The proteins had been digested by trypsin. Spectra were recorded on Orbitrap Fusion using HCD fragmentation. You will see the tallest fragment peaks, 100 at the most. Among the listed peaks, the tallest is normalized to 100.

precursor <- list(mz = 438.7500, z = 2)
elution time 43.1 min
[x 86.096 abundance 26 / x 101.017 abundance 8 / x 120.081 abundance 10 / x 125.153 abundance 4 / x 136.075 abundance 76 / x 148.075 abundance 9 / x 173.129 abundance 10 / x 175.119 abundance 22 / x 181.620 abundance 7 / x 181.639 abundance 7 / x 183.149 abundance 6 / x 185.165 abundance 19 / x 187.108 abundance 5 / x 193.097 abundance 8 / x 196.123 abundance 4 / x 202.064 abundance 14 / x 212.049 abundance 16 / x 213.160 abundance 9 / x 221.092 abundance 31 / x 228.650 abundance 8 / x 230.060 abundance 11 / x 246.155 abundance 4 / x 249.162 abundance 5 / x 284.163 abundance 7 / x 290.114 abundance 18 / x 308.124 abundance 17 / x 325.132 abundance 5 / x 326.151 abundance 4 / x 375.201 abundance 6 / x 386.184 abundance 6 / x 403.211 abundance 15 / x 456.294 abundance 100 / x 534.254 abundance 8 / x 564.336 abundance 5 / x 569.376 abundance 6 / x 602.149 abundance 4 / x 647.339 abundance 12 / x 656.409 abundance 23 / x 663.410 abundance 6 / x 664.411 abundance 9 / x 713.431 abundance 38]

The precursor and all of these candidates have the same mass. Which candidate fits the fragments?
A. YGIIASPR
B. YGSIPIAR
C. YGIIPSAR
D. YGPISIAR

Candidate B.

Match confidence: near certain
Fragment assignments: 175.119 [y1]; 246.155 [y2]; 456.294 [y4]; 228.650 [y4^2]; 569.376 [y5]; 656.409 [y6]; 713.431 [y7]; 221.092 [b2]; 308.124 [b3]; 290.114 [b3-18]; 193.097 [a2]; 86.096 [L/I immonium]; 136.075 [Y immonium]